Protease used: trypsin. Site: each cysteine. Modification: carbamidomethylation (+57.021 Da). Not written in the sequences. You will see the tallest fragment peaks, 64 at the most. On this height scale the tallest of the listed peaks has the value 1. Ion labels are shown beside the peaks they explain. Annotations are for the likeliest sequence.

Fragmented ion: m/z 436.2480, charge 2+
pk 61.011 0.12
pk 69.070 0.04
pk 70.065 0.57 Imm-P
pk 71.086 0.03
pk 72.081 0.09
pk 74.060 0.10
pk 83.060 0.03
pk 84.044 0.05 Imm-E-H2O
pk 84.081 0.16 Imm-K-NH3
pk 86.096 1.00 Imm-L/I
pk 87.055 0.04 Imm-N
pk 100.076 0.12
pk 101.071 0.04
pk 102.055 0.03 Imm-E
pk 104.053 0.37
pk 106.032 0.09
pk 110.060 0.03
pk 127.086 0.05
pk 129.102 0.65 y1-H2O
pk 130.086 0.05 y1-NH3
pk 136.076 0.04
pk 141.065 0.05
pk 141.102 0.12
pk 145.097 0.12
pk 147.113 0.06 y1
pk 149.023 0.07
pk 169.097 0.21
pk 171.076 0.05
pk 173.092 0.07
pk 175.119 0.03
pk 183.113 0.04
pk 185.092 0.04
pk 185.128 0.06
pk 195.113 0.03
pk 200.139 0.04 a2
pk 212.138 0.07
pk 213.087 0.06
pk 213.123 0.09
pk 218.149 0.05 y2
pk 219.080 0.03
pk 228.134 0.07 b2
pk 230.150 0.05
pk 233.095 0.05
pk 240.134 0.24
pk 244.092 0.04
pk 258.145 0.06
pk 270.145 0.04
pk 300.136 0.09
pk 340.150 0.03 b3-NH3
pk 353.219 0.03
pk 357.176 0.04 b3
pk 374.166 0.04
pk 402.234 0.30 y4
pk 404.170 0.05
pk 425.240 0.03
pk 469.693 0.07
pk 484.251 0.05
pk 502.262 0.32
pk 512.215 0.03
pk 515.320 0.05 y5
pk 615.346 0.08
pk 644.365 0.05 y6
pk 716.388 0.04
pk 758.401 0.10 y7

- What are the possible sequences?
  INELPSAK
Confidence: very strong

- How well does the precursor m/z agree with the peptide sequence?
  Using the theoretical m/z of 436.2478, one obtains an error of +0.4 ppm.

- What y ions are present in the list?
  y1, y2, y4, y5, y6 and y7.